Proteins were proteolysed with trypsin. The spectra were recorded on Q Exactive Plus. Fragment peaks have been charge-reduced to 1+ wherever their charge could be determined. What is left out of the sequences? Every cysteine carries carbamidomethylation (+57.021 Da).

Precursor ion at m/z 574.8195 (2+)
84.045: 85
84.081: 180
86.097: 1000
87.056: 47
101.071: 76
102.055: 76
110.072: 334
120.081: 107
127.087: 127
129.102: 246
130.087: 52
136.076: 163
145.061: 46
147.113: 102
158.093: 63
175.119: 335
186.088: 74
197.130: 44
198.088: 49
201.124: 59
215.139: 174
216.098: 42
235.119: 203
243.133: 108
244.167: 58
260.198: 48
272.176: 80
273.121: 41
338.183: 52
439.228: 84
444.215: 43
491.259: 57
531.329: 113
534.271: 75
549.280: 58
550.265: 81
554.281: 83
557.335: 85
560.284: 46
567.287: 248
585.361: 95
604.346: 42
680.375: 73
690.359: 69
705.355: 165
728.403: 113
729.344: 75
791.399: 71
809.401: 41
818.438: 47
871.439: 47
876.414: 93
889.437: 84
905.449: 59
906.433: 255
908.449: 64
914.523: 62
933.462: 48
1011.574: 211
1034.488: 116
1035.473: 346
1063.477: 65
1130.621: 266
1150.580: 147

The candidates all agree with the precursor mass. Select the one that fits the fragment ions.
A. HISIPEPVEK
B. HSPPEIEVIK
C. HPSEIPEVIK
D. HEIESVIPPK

Best fit: C
b and y ions matched in the spectrum: 3 for A, 4 for B, 7 for C and 3 for D.

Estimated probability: 99%
Ion assignments: 84.05 is Imm-E-H2O; 84.08 is Imm-K-NH3; 86.10 is Imm-L/I; 102.06 is Imm-E; 110.07 is Imm-H; 129.10 is y(1)-H2O; 130.09 is y(1)-NH3; 147.11 is y(1); 235.12 is b(2); 260.20 is y(2); 585.36 is y(5); 871.44 is b(8)-H2O; 889.44 is b(8); 914.52 is y(8); 1011.57 is y(9)